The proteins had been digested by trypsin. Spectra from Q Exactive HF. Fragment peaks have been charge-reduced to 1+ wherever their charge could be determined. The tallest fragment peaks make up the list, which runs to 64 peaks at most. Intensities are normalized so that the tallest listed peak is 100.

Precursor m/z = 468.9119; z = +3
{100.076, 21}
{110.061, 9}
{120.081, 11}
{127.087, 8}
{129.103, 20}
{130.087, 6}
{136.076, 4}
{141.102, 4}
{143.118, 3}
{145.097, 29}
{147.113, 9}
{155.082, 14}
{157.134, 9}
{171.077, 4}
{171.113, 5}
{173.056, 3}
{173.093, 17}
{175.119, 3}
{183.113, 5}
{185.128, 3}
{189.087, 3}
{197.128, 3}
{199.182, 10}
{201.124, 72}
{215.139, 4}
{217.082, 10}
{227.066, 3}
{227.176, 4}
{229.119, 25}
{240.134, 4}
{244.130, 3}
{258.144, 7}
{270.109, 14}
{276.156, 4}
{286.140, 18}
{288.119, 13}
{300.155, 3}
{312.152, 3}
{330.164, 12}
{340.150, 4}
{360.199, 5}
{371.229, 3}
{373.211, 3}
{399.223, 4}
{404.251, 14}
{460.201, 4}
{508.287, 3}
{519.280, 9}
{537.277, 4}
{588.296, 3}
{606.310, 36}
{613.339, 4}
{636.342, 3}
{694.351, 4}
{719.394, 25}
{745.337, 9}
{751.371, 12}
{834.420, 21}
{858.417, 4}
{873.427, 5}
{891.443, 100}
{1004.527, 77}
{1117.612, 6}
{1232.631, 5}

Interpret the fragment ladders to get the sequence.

From precursor m/z 468.9119 and charge 3+, the neutral mass comes to 1403.714 Da.

y series from the C-terminal end, starting value H2O + H+ (19.018):
y1 147.113: +128.095 = K
y2 276.156: +129.043 = E
y3 404.251: +128.095 = K
y4 519.280: +115.029 = D
y5 606.310: +87.030 = S
y6 719.394: +113.084 = L/I
y7 834.420: +115.026 = D
y8 891.443: +57.023 = G
y9 1004.527: +113.084 = L/I
y10 1117.612: +113.085 = L/I
y11 1232.631: +115.019 = D
Intact peptide (MH+) less the final y ion: 172.09 = maybe A + T; order not shown

b series read N-terminus first; origin at a proton (1.007):
b2 173.093: +172.086 = maybe A + T; order not shown
b3 288.119: +115.026 = D

So far the sequence reads <gap 172.086>DLLGDLSDKEK, with masses in place of the unread parts. L is written for L/I.

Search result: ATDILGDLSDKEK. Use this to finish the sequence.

172.086 = AT (calculated 172.085)
Total: 1403.714 Da calculated, 1403.714 Da from the precursor.

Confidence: 0.99
Ion assignments: 891.443 y8, 1004.527 y9, 201.124 LS internal, 606.310 y5, 145.097 a2, 229.119 DI internal, 719.394 y6, 834.420 y7, 129.103 y1-H2O, 286.140 LGD internal, 173.093 b2, 155.082 b2-H2O, 270.109 b3-H2O, 404.251 y3, 288.119 b3, 330.164 TDI internal, 217.082 TD internal, 199.182 IL-CO internal, 519.280 y4, 147.113 y1, 258.144 y2-H2O, 130.087 y1-NH3, 1117.612 y10, 873.427 y8-H2O, 1232.631 y11, 183.113 LS-H2O internal, 360.199 y6^2, 171.113 LG internal, 276.156 y2, 227.176 IL internal, 399.223 DILG internal, 460.201 SDKE internal, 189.087 TD-CO internal, 143.118 LG-CO internal, 373.211 y10^3, 244.130 DK internal, 173.056 GD internal, 588.296 y5-H2O